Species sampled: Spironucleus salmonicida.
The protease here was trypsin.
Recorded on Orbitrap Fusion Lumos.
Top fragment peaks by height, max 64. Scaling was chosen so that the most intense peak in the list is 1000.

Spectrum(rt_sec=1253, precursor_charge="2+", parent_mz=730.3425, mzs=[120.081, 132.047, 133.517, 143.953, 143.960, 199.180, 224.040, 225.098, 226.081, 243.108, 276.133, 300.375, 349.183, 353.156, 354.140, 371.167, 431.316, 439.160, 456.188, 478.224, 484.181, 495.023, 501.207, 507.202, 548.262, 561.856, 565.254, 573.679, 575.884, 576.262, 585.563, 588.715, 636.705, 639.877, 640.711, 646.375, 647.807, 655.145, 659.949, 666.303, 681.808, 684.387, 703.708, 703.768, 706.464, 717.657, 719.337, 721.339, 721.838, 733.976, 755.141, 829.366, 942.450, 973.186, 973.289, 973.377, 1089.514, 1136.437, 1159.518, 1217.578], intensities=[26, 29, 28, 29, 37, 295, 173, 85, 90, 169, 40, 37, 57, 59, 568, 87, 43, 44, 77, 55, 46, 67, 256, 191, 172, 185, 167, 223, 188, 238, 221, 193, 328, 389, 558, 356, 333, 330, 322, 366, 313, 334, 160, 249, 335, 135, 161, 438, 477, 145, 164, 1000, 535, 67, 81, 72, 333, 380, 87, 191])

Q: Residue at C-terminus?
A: Arginine, symbol R.

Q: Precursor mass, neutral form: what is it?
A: By the relation M = (m/z − 1.00728) × 2, M is 1458.670 Da.

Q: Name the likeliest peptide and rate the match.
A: QNQFIYTSESSR
Reliability: confident

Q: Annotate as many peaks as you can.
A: 120.081 (immonium F); 225.098 (b2-H2O); 226.081 (b2-NH3); 243.108 (b2); 349.183 (y3); 353.156 (b3-H2O); 354.140 (b3-NH3); 371.167 (b3); 478.224 (y4); 501.207 (b4-NH3); 565.254 (y5); 666.303 (y6); 721.339 (prec-H2O++); 721.838 (prec-H2O++ isotope); 829.366 (y7); 942.450 (y8); 1089.514 (y9); 1217.578 (y10)

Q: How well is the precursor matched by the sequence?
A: Taking 730.3442 as the calculated m/z, the error equals -2.4 ppm.